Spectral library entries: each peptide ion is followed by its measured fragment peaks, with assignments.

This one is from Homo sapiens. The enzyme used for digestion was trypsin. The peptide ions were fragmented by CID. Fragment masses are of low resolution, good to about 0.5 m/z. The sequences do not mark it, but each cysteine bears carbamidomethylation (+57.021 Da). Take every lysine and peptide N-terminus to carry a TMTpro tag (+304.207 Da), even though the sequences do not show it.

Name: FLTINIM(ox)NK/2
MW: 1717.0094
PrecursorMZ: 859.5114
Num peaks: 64
424.29 2 a1
451.35 4 y1
452.25 5 b1
565.38 9 y2 or b2
619.30 2
648.41 5 b3-H2O
666.42 5 b3
712.36 4 y3
760.40 4
761.53 4
763.93 2
779.53 7 b4
791.47 2
815.51 2
818.45 3
818.97 5
819.47 4
820.11 2
825.49 3 y4
826.18 2
827.06 2
827.54 100
828.11 42
829.04 2
829.66 2
832.55 2
833.05 2
834.53 2
836.96 2
838.50 2
838.99 2
839.38 3
841.49 11
842.38 3
843.14 2
843.46 2
843.82 2
847.38 2
847.91 2
848.41 2
850.46 6
851.15 8
875.57 3 b5-H2O
893.54 4 b5
939.55 7 y5
988.62 2 b6-H2O
1006.67 7 b6
1007.63 2 b6 M+1
1012.47 2
1052.55 3 y6
1089.64 3
1153.73 6
1266.79 3 y8
1267.71 3 b8
1322.70 2
1498.95 3
1499.90 3
1557.86 2
1558.89 2
1559.82 2
1560.90 2
1561.85 2
1562.95 4
1563.93 5
Match probability: 0.99

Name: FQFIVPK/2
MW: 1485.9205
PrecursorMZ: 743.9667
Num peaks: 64
305.21 5
404.35 11
424.24 4 a1
451.30 17 y1
452.28 18 b1
453.36 6 b1 M+1
539.23 9
548.34 100 y2
549.36 49
550.24 5
580.35 13 b2
581.32 9
632.94 4
633.26 5
633.70 7
647.44 23 y3
648.44 11 y3 M+1
649.46 5
658.04 9
666.39 4
700.40 5
701.28 5
708.43 8
711.44 5
719.88 5
722.45 6
723.24 25
724.14 6
725.28 6
726.37 27
727.47 27 b3
728.52 29
729.39 5
731.62 12
732.23 21
732.90 5
735.38 10
735.90 12
760.51 6 y4
761.63 5
781.31 4
825.59 11
840.46 24 b4
841.48 26
868.45 5
907.62 5 y5
908.59 8
939.63 36 b5
940.60 76
941.58 14
949.46 5
949.97 5
999.52 5
1035.62 5 y6
1036.66 10 b6
1085.78 20
1326.82 5
1327.84 13
1328.84 7
1329.82 5
1330.85 12
1331.84 16
1332.87 21
1333.87 14
Match probability: 0.99

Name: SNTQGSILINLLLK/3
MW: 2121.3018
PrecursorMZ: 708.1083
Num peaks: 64
305.25 2
341.25 3
388.33 9
433.34 2 y1-H2O
450.36 4
451.36 100 y1
452.34 19 y1 M+1
487.75 5
488.35 3
496.71 4
516.41 4
517.40 8
546.40 7 y2-H2O
547.47 2
553.27 11 b8++
553.86 7
563.44 3
564.10 4
564.45 64 y2
565.42 17 y2 M+1
566.36 3
609.88 17 b9++
610.49 12
659.48 6 y3-H2O
660.47 2 y3-H2O M+1
666.90 4 b10++
667.41 3
672.41 2
677.54 27 y3
678.56 8 y3 M+1
690.45 13
691.46 5
696.34 2
696.82 4
699.40 2
714.89 2
723.11 6
723.45 83 b11++
723.95 80
724.57 23
735.38 2 b4
771.43 7
771.93 7
772.55 2
779.49 5
779.98 68 b12++
780.47 74
781.03 34
790.58 3 y4
827.96 4
828.44 4
828.93 2
836.04 3
836.50 45
836.99 56 b13++
837.58 28
904.70 5 y5
905.67 3 y5 M+1
992.55 5 b7
993.53 2 b7 M+1
1105.68 4 b8
1106.61 2 b8 M+1
1218.77 4 b9
1219.73 3 b9 M+1
Match probability: 0.99

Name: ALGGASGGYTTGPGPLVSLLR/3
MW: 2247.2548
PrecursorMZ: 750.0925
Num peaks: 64
451.35 19
476.27 20
476.81 16
488.32 42 y4
489.36 19
504.85 12 y10++
519.82 15
520.25 12
521.22 17
522.32 9
548.37 17
555.35 10 y11++
561.32 11 b10-H2O++
570.29 21 b10++
570.87 20
587.47 11 y5
602.81 13
603.32 12 b4
605.90 15 y12++
606.34 9
611.83 50 b11-H2O++
612.35 47
612.89 13
631.30 18
631.84 9
640.35 80 b12-H2O++
640.87 57
641.35 9
649.30 15 b12++
650.34 10
674.41 14 b5
675.29 12
693.81 14
715.57 12
717.22 16
729.38 9
729.75 10
732.41 47
738.06 24
738.42 56
738.85 28
741.52 19
742.01 9
797.51 16 y7
817.97 10
818.54 9 b7
871.97 9
872.52 16
875.52 19 b8
880.98 17
881.46 26 b17++
881.95 15
900.48 11
951.63 100 y9
952.59 68 y9 M+1
953.60 14
1008.67 51 y10
1009.70 44
1037.60 9
1038.07 13 b20++
1038.59 22 b9
1109.73 12 y11
1297.74 10 b12
1298.64 10 b12 M+1
Match probability: 0.99

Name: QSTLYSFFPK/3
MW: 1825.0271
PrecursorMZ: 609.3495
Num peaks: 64
274.71 15 y2++
275.22 3
348.20 10 y3++
348.70 4
355.11 2
367.71 1
433.27 2
447.28 1
449.19 2 b5++
449.70 1
450.30 1
451.31 6 y1
452.28 2 y1 M+1
483.75 5 b6-H2O++
484.24 3
492.76 3 b6++
493.28 2
543.33 1
546.77 2 y6++
547.43 5
548.42 100 y2
549.38 26 y2 M+1
550.41 2
556.73 2
557.28 45 b7-H2O++
557.80 34
558.35 7
565.78 2
566.26 15 b7++
566.77 13
567.28 3
574.36 1
591.33 2
592.31 4
593.57 2
596.82 4
597.40 3
598.45 1
600.52 6
601.03 2
623.32 1
630.80 2 b8-H2O++
631.28 2
638.77 1
639.25 3
639.81 44 b8++
640.32 37
640.85 16
695.42 15 y3
696.47 7 y3 M+1
734.43 2 b4
736.43 1
779.40 2
897.56 3 b5
898.52 1 b5 M+1
966.60 6 b6-H2O
967.59 3 b6-H2O M+1
984.56 3 b6
985.62 1 b6 M+1
1131.67 7 b7
1132.61 5 b7 M+1
1133.53 1
1278.67 4 b8
1279.74 5
Match probability: 0.99